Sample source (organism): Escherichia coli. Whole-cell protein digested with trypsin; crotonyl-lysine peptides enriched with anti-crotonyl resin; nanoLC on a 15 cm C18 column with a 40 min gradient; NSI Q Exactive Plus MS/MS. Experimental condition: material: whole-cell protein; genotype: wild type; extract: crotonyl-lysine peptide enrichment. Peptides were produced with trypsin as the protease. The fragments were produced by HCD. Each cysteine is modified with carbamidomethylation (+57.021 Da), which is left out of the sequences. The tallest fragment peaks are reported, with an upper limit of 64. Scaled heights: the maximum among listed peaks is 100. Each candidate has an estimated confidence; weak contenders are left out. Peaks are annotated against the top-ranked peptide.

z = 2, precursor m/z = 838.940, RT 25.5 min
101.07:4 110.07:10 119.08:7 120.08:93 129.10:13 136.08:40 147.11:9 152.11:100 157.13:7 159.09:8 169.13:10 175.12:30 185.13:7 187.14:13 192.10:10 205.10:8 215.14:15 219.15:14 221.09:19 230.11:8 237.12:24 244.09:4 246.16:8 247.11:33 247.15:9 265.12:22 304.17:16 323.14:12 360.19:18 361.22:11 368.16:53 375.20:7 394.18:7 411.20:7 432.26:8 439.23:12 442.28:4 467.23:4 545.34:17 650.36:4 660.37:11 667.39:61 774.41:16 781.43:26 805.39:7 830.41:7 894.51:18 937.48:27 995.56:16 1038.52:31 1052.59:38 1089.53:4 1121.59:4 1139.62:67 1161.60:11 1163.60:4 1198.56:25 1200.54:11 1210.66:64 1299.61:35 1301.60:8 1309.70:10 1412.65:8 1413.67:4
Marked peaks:
m/z 175.12: y(1)
m/z 246.16: y(2)
m/z 442.28: y(3)
m/z 667.39: y(5)
m/z 781.43: y(6)
m/z 894.51: y(7)
m/z 995.56: y(8)
m/z 1052.59: y(9)
m/z 1139.62: y(10)
m/z 1210.66: y(11)
m/z 221.09: b(2)
m/z 368.16: b(3)
m/z 467.23: b(4)
m/z 650.36: y(5)-NH3
m/z 1089.53: b(11)-H2O
m/z 439.23: a(4)
m/z 187.14: int TL-CO
m/z 205.10: int GF
m/z 215.14: int TL
m/z 219.15: int FV-CO
m/z 247.15: int FV
m/z 304.17: int GFV
m/z 375.20: int GFVA
m/z 101.07: imm. Q
m/z 120.08: imm. F
m/z 136.08: imm. Y
Likeliest peptide: YGFVASGTLNPQK(+68.03)AR (0.99)
Calculated monoisotopic mass: 1675.8682 Da; Cleavages seen: 12 of 14; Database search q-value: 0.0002; Protein: L-asparaginase 2 (ansB, P00805); Taxon: Escherichia coli; Precursor neutral mass: 1675.865 Da